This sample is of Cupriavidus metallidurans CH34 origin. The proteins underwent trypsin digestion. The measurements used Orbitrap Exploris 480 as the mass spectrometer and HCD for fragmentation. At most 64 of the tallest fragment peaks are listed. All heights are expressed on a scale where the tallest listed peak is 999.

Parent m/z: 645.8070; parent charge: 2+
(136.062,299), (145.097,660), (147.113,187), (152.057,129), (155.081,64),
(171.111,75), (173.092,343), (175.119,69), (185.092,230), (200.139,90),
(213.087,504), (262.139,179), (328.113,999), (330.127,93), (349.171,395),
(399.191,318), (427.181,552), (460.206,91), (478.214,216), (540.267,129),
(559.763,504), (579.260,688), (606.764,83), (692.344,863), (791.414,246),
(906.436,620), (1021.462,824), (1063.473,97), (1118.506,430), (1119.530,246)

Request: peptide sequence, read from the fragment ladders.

The precursor, m/z 645.8070 with charge state 2+, has neutral mass 1289.599 Da.

y ladder as read from the C-terminus, with water plus a proton (19.018) as the base:
y1 147.113: +128.095 = K
y2 262.139: +115.026 = D
y3 349.171: +87.032 = S
y4 478.214: +129.043 = E
y5 579.260: +101.046 = T
y6 692.344: +113.084 = L/I
y7 791.414: +99.070 = V
y8 906.436: +115.022 = D
y9 1021.462: +115.026 = D
y10 1118.506: +97.044 = P
Going from the last y ion to the whole peptide (MH+): 172.10 = a mass that would fit A + T

The steps fix <gap 172.10>PDDVLTESDK, where a mass stands for residues that they leave open. L stands for leucine or isoleucine, which have the same mass.

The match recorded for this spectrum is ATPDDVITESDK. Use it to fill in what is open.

- AT: calculated 172.085, observed 172.10
Total: 1289.599 Da calculated, 1289.599 Da from the precursor.

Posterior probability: 99%
Assignments: 147.113 = y1; 262.139 = y2; 349.171 = y3; 478.214 = y4; 579.260 = y5; 692.344 = y6; 791.414 = y7; 906.436 = y8; 1021.462 = y9; 1118.506 = y10; 559.763 = y10++; 173.092 = b2; 460.206 = y4-H2O; 155.081 = b2-H2O; 145.097 = a2; 185.092 = int. PD-CO; 213.087 = int. PD; 328.113 = int. PDD; 330.127 = int. DDV; 427.181 = int. PDDV; 540.267 = int. PDDVI